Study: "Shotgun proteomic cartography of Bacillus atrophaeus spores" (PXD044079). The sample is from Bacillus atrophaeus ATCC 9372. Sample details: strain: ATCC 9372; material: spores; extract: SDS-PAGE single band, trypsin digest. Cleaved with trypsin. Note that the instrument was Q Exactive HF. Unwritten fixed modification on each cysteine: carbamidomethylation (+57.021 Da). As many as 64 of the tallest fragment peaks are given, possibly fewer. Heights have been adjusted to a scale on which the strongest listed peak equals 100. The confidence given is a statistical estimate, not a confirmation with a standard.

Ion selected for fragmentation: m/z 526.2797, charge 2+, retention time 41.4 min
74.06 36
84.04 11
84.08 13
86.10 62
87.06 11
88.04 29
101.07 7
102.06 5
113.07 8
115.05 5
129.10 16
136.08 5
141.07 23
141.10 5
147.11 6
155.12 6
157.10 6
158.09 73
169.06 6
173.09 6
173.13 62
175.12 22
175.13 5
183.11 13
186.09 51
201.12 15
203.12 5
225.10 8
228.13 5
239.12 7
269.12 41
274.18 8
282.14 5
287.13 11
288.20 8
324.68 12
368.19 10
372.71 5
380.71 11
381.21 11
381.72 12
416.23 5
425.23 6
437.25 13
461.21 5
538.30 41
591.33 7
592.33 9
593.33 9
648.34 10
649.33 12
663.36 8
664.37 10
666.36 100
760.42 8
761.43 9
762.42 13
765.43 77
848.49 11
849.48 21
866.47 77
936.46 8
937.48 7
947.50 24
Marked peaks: immonium T = 74.06 | immonium Q-NH3 = 84.04 | a1 = 87.06 | immonium Q = 101.07 | immonium Y = 136.08 | a2 = 158.09 | b2-NH3 = 169.06 | AT internal = 173.09 | TV-CO internal = 173.13 | y1 = 175.12 | TV-H2O internal = 183.11 | b2 = 186.09 | TV internal = 201.12 | VQ internal = 228.13 | b3-H2O = 269.12 | y2 = 274.18 | b3 = 287.13 | y5-H2O++ = 324.68 | b4-H2O = 368.19 | y3 = 437.25 | y4 = 538.30 | y5-H2O = 648.34 | y5-NH3 = 649.33 | y5 = 666.36 | y6 = 765.43 | y7 = 866.47
Suggested sequence: NATVQTYVR
Probability: 99%
PTMs: none; Molecular formula: C45H74N14O15; Calculated mass: 1050.5458 Da; Matched intensity: 64%; Backbone bonds with an ion: 7 of 8; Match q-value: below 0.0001; Observed mass: 1050.545 Da; Order taken from the database: N1-A2